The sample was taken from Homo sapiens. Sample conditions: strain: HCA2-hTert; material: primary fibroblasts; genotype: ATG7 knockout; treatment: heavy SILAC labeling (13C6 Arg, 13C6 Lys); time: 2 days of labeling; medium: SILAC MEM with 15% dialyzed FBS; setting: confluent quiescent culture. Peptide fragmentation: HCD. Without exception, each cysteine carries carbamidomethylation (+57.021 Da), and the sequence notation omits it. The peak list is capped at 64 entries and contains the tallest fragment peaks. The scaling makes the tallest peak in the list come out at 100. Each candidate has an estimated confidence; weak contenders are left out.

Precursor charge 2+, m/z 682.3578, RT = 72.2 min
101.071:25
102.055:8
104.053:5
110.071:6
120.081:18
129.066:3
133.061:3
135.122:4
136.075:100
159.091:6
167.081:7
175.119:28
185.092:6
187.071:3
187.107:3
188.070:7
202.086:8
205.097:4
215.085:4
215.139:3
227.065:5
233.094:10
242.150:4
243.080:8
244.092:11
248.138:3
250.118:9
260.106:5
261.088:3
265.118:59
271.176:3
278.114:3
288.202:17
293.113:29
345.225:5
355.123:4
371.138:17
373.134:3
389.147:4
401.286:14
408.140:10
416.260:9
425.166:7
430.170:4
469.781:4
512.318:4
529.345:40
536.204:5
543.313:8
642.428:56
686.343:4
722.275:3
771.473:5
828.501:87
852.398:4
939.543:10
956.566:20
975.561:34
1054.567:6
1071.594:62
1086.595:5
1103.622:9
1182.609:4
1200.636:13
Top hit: YEDQWLQLLR (99%)
Modified residues: none | Error: +5.7 ppm | Matched intensity: 71% | Bond coverage: 9 of 9 | Protein: Multifunctional procollagen lysine hydroxylase and glycosyltransferase LH3 (PLOD3, O60568) | Protein positions: 619-628 | Observed mass: 1362.701 Da | Order taken from the database: none
Assigned peaks:
y(1): 175.119
y(2): 288.202
y(3): 401.286
y(4): 529.345
y(5): 642.428
y(6): 828.501
y(7): 956.566
y(8): 1071.594
y(9): 1200.636
b(2): 293.113
b(3): 408.140
b(5): 722.275
y(2)-NH3: 271.176
y(4)-NH3: 512.318
y(7)-NH3: 939.543
y(8)-NH3: 1054.567
a(2): 265.118
internal LQ: 242.150
internal DQ: 244.092
internal EDQ-H2O: 355.123
internal EDQ: 373.134
internal DQW: 430.170
immonium Q: 101.071
immonium E: 102.055
immonium Y: 136.075
immonium W: 159.091